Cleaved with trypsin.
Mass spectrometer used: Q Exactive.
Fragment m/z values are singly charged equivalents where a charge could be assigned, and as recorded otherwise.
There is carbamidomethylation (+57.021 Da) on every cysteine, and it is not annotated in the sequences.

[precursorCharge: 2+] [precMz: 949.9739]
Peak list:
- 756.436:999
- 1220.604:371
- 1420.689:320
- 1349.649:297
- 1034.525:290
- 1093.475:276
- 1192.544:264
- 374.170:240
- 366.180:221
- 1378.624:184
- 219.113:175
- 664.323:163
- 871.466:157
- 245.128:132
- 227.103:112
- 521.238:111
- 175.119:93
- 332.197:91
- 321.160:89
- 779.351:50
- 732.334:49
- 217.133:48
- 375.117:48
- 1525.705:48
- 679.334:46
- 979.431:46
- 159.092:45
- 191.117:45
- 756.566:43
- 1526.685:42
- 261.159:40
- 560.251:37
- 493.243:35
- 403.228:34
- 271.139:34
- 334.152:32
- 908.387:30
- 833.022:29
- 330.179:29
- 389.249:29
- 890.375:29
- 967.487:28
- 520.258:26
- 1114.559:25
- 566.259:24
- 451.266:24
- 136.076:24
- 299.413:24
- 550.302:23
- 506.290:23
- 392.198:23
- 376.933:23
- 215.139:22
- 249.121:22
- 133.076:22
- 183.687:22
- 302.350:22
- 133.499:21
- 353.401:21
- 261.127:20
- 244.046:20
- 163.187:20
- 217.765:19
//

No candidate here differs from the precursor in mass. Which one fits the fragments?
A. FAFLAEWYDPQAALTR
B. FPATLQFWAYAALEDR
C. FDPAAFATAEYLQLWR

A.

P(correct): 0.99
Assigned peaks: immonium Y = 136.076, immonium W = 159.092, y1 = 175.119, a2 = 191.117, int LT = 215.139, b2 = 219.113, int FL = 261.159, int QAA = 271.139, int AFL = 332.197, b3 = 366.180, y3 = 389.249, b5 = 550.302, y7 = 756.436, y8 = 871.466, y9 = 1034.525, y10 = 1220.604, y11 = 1349.649, y12 = 1420.689